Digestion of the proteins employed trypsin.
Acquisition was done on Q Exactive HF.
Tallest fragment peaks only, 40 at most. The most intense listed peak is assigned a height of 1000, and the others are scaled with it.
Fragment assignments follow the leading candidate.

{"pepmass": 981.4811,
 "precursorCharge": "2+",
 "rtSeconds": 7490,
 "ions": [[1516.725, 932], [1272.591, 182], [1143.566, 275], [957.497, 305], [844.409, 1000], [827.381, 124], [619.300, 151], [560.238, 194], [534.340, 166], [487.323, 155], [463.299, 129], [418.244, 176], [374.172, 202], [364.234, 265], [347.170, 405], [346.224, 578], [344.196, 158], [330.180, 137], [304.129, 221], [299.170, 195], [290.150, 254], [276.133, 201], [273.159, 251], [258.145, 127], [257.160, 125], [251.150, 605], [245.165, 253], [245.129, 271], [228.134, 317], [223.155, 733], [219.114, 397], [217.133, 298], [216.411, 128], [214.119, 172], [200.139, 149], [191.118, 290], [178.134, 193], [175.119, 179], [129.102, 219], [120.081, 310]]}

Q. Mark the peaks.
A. y1+ (175.119), y5+ (619.300), y7+ (844.409), y8+ (957.497), y10+ (1143.566), y11+ (1272.591), y13+ (1516.725), b2+ (219.114), b3+ (290.150), b4+ (347.170), y2-NH3+ (257.160), y7-NH3+ (827.381), a2+ (191.118), internal PF-CO (217.133), internal AGV (228.134), internal PF (245.129), internal FAG (276.133), internal VPF (344.196), internal PFE (374.172), internal PFEGE (560.238), imm(F) (120.081)

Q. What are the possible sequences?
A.
* AFAGVPFEGELPQGQC[Carbamidomethyl]VR (confident, 99%)

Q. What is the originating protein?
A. Molybdopterin molybdenumtransferase (moeA, B4ESX7, Proteus mirabilis), residues 82 to 99.

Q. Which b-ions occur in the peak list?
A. b2, b3 and b4.

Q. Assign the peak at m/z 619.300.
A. m/z 619.300 is assigned as y5+, that is, the last 5 residues (GQCVR), charge 1+.

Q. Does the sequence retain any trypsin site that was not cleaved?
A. No missed sites.